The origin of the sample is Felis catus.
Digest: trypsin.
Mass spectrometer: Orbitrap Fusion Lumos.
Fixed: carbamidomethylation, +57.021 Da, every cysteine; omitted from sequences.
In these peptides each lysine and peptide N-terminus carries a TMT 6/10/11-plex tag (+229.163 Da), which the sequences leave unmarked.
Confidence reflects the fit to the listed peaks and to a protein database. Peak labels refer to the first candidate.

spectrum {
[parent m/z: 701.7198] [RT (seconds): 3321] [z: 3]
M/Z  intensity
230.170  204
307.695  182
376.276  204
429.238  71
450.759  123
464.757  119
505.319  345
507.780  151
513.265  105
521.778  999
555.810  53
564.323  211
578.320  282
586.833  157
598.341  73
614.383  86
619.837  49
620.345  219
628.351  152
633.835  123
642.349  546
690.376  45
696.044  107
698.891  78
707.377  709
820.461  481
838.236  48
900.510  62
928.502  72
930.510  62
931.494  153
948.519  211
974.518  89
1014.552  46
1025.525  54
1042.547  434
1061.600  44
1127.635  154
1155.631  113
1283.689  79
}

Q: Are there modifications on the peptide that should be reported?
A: No.

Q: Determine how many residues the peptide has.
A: Number of residues: 14.

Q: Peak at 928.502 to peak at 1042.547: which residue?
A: A difference of 114.045 is observed; it matches asparagine (N), residue mass 114.043.

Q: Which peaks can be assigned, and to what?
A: {"y1 +K": 376.276, "y2 +E": 505.319, "y3 +D": 620.345, "y4 +S": 707.377, "y5 +L": 820.461, "y6 +Q": 948.519, "y7 +I": 1061.600, "b3 +RLD": 614.383, "b3 2+": 307.695, "b5 2+ +EN": 429.238, "b6 +A": 928.502, "b6 2+": 464.757, "b7 +N": 1042.547, "b7 2+": 521.778, "b8 +I": 1155.631, "b8 2+": 578.320, "b9 +Q": 1283.689, "b9 2+": 642.349, "b10 2+ +L": 698.891, "y6-H2O": 930.510, "y6-NH3": 931.494, "b7-NH3": 1025.525, "b7-NH3 2+": 513.265, "b9-NH3 2+": 633.835, "b10-NH3 2+": 690.376, "a6": 900.510, "a7": 1014.552, "a8": 1127.635, "prec-NH3 3+": 696.044, "cleaved tag": 230.170}

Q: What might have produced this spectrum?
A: RLDENANIQLSDEK - high

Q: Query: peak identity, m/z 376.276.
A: At m/z 376.276 the ion is y1, which denotes the last residue (K), charge 1+.

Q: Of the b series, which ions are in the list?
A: b3, b5, b6, b7, b8, b9 and b10.

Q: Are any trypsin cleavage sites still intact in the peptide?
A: 1, namely after R1.

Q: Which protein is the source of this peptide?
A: Cytochrome P450 1A1 (CYP1A1, Q5KQT7), residues 298 to 311.